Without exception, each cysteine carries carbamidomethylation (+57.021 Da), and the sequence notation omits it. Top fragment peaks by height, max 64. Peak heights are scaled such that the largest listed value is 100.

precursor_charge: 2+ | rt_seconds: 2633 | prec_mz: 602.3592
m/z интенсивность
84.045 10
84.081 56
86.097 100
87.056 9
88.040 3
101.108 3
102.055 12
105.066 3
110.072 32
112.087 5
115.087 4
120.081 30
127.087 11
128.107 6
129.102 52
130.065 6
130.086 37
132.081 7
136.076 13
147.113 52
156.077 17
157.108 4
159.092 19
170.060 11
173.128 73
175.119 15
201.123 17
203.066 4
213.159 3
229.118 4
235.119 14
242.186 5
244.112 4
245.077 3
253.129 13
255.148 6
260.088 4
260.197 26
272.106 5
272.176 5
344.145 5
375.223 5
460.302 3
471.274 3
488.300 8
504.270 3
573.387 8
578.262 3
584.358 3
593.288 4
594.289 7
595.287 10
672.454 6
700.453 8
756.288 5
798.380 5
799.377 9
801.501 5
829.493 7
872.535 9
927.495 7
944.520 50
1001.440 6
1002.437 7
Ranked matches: {"RFALLVEDLK": 0.99}
Precursor mass error: +1.3 ppm; Order not shown by the fragments: R1-L4, L5-V6
Peak identities:
84.045 imm(E-H2O)
84.081 imm(K-NH3)
86.097 imm(L/I)
88.040 imm(D)
101.108 imm(K)
102.055 imm(E)
112.087 imm(R-NH3)
120.081 imm(F)
129.102 y1-H2O
130.086 y1-NH3
147.113 y1
242.186 y2-H2O
260.197 y2
344.145 internal VED
375.223 y3
460.302 a4
471.274 b4-NH3
488.300 b4
504.270 y4
584.358 b5-NH3
672.454 a6
700.453 b6
801.501 a7
829.493 b7
927.495 b8-NH3
944.520 b8

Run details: The sample was digested using trypsin. These are HCD spectra.